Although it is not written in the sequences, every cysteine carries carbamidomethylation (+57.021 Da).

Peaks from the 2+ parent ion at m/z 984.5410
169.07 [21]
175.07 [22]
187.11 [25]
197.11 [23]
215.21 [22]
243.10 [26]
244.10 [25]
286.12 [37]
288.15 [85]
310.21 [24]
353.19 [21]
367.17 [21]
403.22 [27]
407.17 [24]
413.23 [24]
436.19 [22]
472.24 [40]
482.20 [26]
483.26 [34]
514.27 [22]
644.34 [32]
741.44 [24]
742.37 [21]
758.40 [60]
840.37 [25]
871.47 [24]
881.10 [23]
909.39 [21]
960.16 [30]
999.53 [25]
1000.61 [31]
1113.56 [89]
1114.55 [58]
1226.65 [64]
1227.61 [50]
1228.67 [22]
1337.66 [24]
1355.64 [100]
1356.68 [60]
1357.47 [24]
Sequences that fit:
  ITLDGIEINQINLQDLR - very high, 99%
Mods: none
Molecular formula: C85H146N24O29
Calculated monoisotopic mass: 1967.0688 Da
Matched intensity: 69%
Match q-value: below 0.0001
Protein match: ABC transporter related (Tery_0828, Q117T2)
Protein positions: 411-427
Measured neutral mass: 1967.067 Da
Residues the ladder does not order: I1-T2, L3-I6, L13-Q14
Matched peaks:
- 175.07: y1
- 187.11: a2
- 197.11: b2-18
- 215.21: b2
- 288.15: y2
- 310.21: b3-18
- 403.22: y3
- 472.24: a5
- 482.20: b5-18
- 514.27: y4-17
- 644.34: y5
- 741.44: y6-17
- 742.37: b7
- 758.40: y6
- 871.47: y7
- 999.53: y8
- 1113.56: y9
- 1114.55: y9 isotope
- 1226.65: y10
- 1227.61: y10 isotope
- 1337.66: y11-18
- 1355.64: y11
- 1356.68: y11 isotope

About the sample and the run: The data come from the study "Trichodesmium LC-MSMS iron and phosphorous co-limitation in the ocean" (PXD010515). Organism: Trichodesmium erythraeum IMS101. Sample details: strain: IMS101. Proteolysis was carried out with trypsin. Acquisition instrument: Orbitrap Fusion. Low-resolution MS/MS; allow 0.5 m/z on fragment masses.